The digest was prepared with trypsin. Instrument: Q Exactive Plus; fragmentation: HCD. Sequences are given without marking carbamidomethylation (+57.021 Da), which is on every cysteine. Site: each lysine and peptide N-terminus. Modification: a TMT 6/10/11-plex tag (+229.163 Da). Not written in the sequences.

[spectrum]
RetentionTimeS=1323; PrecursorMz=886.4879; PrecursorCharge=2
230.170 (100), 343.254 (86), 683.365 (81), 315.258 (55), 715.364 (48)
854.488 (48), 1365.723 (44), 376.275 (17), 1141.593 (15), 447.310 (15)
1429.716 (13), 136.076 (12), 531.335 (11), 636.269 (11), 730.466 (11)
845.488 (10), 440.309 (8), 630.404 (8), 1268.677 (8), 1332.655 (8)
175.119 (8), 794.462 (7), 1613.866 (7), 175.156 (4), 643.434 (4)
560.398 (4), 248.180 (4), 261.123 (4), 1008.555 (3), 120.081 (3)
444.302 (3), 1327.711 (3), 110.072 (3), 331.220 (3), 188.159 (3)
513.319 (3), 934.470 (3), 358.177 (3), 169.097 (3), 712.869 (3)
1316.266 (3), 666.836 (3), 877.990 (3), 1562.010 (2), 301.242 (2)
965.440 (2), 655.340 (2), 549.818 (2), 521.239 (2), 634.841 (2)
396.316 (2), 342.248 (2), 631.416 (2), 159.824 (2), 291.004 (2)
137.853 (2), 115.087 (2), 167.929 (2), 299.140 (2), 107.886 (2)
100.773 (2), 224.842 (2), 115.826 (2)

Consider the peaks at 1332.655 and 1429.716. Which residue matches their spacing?
With a residue mass of 97.053, proline (P) matches the gap of 97.061.

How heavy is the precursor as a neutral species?
A neutral mass of 1770.961 Da follows from (m/z − 1.00728) × 2.

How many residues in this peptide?
It contains 11 residues.

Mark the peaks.
136.076: immonium Y; 230.170: tag ion; 315.258: a(1); 343.254: b(1); 358.177: PPY internal; 376.275: y(1); 440.309: b(2); 447.310: y(2); 521.239: PPYY internal; 560.398: y(3); 634.841: y(9)-CH4SO++; 636.269: PPYYD internal; 643.434: y(4)-CH4SO; 666.836: y(9)++; 683.365: y(10)-CH4SO++; 715.364: y(10)++; 730.466: y(5)-CH4SO; 794.462: y(5); 845.488: y(6)-CH4SO; 854.488: prec-CH4SO++; 1008.555: y(7)-CH4SO; 1268.677: y(9)-CH4SO; 1332.655: y(9); 1365.723: y(10)-CH4SO; 1429.716: y(10)

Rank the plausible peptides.
1) IPPYYDSM(ox)IAK, probability 99%

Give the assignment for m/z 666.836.
Assignment for m/z 666.836: y(9)++, i.e. the last 9 residues (PYYDSMIAK), charge 2+.

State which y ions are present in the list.
y1, y2, y3, y5, y9 and y10.